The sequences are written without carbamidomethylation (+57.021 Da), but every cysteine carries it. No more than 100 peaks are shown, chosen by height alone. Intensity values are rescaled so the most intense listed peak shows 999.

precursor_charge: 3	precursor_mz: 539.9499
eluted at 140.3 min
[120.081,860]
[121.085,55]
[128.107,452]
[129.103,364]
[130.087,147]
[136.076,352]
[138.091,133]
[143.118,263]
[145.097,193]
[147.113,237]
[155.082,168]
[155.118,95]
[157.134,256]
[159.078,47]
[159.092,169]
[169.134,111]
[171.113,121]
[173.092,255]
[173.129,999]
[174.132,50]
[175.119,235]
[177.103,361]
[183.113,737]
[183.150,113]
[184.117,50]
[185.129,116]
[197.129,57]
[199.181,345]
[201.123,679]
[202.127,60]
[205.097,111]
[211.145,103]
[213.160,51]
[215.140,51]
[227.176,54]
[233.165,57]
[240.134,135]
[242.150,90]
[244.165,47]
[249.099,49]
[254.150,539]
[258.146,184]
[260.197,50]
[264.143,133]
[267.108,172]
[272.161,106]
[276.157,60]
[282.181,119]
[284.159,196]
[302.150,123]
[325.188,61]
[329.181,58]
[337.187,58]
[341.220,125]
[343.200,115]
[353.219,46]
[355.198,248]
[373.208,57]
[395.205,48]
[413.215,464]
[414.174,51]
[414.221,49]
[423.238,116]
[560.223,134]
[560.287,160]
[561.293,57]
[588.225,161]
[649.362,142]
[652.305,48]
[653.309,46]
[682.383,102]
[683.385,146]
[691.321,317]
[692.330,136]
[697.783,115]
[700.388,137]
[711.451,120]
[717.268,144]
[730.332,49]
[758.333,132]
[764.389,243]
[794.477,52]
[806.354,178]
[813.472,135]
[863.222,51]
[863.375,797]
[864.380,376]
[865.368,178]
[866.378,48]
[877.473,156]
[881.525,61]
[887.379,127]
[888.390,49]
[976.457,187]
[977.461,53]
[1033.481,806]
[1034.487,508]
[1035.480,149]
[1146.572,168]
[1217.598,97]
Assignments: 147.113 [y(1)] | 276.157 [y(2)] | 413.215 [y(3)] | 560.287 [y(4)] | 691.321 [y(5)] | 806.354 [y(6)] | 863.375 [y(7)] | 976.457 [y(8)] | 1033.481 [y(9)] | 1146.572 [y(10)] | 1217.598 [y(11)] | 201.123 [b(2)] | 129.103 [y(1)-H2O] | 130.087 [y(1)-NH3] | 258.146 [y(2)-H2O] | 395.205 [y(3)-H2O] | 183.113 [b(2)-H2O] | 282.181 [b(3)-H2O] | 794.477 [b(9)-H2O] | 173.129 [a(2)] | 143.118 [int IG-CO] | 145.097 [int TA-CO] | 155.082 [int TA-H2O] | 157.134 [int AI-CO] | 171.113 [int IG] | 173.092 [int TA] | 185.129 [int AI] | 242.150 [int AIG] | 249.099 [int HE-H2O] | 254.150 [int VTA-H2O] | 267.108 [int HE] | 272.161 [int VTA] | 341.220 [int IGIG] | 343.200 [int TAIG] | 373.208 [int TVTA] | 120.081 [imm. F] | 121.085 [imm. F 13C] | 174.132 [a(2) 13C] | 184.117 [b(2)-H2O 13C] | 202.127 [b(2) 13C] | 414.221 [y(3) 13C] | 561.293 [y(4) 13C] | 692.330 [y(5) 13C] | 864.380 [y(7) 13C] | 977.461 [y(8) 13C] | 1034.487 [y(9) 13C]
Putative peptide: VTVTAIGIGDMFHEK (99%)
Mods: none
Molecular formula: C72H116N18O22S
Monoisotopic mass: 1616.8232 Da
Matched intensity: 63%
Backbone bonds with an ion: 12 of 14
From protein: Collagen alpha-2(VI) chain (COL6A2, P12110)
Position in protein: 752-766
Protein's organism: Homo sapiens
Measured neutral mass: 1616.828 Da
Stretches of unproven order: V1-T2, V3-T4

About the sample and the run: Source species: Homo sapiens. The sample: material: colon mucosa biopsy (sigmoid); clinical group: ulcerative colitis (non-inflamed tissue); method: nanoLC C18, Q Exactive Plus, positive DDA, label-free. Ions fragmented via HCD.